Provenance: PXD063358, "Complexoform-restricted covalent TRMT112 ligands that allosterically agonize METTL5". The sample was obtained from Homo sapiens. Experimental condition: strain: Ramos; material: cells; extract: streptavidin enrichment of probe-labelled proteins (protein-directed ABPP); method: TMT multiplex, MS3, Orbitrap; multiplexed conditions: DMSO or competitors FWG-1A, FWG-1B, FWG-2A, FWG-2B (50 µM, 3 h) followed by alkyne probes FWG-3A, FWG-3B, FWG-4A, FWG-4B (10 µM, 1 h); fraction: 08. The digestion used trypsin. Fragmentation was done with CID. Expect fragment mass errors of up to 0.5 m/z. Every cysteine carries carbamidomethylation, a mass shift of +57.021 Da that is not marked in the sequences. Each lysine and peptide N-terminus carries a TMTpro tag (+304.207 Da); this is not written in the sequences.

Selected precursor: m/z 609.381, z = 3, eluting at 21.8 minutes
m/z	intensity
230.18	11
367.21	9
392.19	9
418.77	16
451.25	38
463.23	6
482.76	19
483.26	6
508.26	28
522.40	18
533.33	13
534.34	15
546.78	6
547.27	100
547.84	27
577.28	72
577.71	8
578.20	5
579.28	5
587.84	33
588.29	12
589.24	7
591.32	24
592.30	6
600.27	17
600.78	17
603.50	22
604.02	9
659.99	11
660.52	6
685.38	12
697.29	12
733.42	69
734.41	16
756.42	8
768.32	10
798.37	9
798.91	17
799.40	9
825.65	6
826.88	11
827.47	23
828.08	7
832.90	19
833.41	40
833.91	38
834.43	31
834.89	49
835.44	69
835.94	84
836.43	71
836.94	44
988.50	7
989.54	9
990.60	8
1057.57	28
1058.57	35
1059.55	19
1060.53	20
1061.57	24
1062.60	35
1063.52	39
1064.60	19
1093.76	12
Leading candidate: KVQEPQGK
How sure: high
Alternative assignments: none found
Molecular formula: C63[13C]21H143N15[15N]6O22
Explained intensity: 28%
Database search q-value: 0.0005
From protein: Vitamin K epoxide reductase complex subunit 1 (VKORC1, Q9BQB6)
Position in protein: 152-159
Taxon: Homo sapiens
Neutral mass: 1825.121 Da
Interpreted peaks:
367.21 y4++
418.77 b2++
451.25 y1
482.76 b3++
508.26 y2
547.27 b4++
603.50 precursor-H2O+++
659.99 b6++
733.42 y4
734.41 y4 13C
836.43 b2
1093.76 b4